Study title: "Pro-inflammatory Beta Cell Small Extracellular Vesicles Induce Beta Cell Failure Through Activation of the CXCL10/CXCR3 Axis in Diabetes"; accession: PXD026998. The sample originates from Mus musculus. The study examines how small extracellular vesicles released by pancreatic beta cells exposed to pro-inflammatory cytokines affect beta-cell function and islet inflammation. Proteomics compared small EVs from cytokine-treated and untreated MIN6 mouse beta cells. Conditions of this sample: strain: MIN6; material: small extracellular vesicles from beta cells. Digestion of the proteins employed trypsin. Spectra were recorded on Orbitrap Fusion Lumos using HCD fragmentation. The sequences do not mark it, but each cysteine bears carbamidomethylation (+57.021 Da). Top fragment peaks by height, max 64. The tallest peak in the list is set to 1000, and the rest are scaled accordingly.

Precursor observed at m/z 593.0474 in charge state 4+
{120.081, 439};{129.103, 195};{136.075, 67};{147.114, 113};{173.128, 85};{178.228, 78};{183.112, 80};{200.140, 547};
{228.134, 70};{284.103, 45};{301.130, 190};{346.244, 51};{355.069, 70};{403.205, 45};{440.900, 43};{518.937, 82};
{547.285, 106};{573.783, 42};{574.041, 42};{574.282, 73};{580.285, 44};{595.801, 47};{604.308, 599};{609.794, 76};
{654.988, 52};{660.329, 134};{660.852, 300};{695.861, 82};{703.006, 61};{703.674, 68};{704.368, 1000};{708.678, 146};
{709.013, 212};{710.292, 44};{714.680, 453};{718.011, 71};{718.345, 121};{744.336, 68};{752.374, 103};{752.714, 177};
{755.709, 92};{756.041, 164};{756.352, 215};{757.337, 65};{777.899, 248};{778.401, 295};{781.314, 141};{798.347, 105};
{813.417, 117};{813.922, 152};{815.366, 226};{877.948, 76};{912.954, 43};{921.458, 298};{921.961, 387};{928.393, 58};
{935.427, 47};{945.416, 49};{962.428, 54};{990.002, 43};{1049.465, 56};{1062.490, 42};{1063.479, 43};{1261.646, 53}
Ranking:
1. NLYHSEAFSINFRDAEEAKK, 99%
PTMs: none
Formula: C105H157N29O34
Calculated mass: 2368.1448 Da
Mass error: +6.6 ppm
Explained intensity: 76%
Cleavages seen: 13 of 19
Protein: Alpha-1-antiproteinase (SERPINA1, P34955)
Position in protein: 158-177
Order not fixed by the main ion series: F12-E17, A18-K19
Identified fragments:
{120.081, 439} F immonium;{129.103, 195} y1-H2O;{136.075, 67} Y immonium;{147.114, 113} y1;{173.128, 85} none;{178.228, 78} none;{183.112, 80} none;{200.140, 547} a2;
{228.134, 70} b2;{284.103, 45} none;{301.130, 190} internal YH;{346.244, 51} y3;{355.069, 70} none;{403.205, 45} y10 3+;{440.900, 43} y11 3+;{518.937, 82} y13 3+;
{547.285, 106} y9 2+;{573.783, 42} none;{574.041, 42} none;{574.282, 73} none;{580.285, 44} none;{595.801, 47} y10-NH3 2+;{604.308, 599} y10 2+;{609.794, 76} none;
{654.988, 52} none;{660.329, 134} y17 3+;{660.852, 300} y11 2+;{695.861, 82} y12-NH3 2+;{703.006, 61} none;{703.674, 68} none;{704.368, 1000} y12 2+;{708.678, 146} none;
{709.013, 212} none;{710.292, 44} none;{714.680, 453} y18 3+;{718.011, 71} none;{718.345, 121} none;{744.336, 68} b6;{752.374, 103} y19 3+;{752.714, 177} y19 3+ isotope;
{755.709, 92} none;{756.041, 164} none;{756.352, 215} none;{757.337, 65} none;{777.899, 248} y13 2+;{778.401, 295} y13 2+ isotope;{781.314, 141} none;{798.347, 105} b7-NH3;
{813.417, 117} y14 2+;{813.922, 152} y14 2+ isotope;{815.366, 226} b7;{877.948, 76} y15 2+;{912.954, 43} y16-NH3 2+;{921.458, 298} y16 2+;{921.961, 387} y16 2+ isotope;{928.393, 58} none;
{935.427, 47} none;{945.416, 49} b8-NH3;{962.428, 54} b8;{990.002, 43} y17 2+;{1049.465, 56} b9;{1062.490, 42} y18-H2O 2+;{1063.479, 43} none;{1261.646, 53} none